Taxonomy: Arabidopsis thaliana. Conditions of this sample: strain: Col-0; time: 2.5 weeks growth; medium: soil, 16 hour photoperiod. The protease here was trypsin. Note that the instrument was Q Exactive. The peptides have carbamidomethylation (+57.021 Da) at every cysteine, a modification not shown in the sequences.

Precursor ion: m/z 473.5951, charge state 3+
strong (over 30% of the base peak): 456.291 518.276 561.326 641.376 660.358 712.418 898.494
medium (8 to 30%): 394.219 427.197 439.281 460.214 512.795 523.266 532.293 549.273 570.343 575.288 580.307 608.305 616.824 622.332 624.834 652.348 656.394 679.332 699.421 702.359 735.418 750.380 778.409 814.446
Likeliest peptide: VAVNHWAANPLAR
Probability correct: 99%
Modifications: none
Molecular formula: C64H99N21O16
Mass error: +3.9 ppm
Explained intensity: 54%
Bonds covered: 9 of 12
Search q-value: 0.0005
Neutral mass: 1417.763 Da
Stretches of unproven order: P10-R13
Peak labels:
456.291 y_4
570.343 y_5
641.376 y_6
712.418 y_7
898.494 y_8
518.276 y_9²⁺
575.288 y_10²⁺
624.834 y_11²⁺
660.358 y_12²⁺
778.409 b_7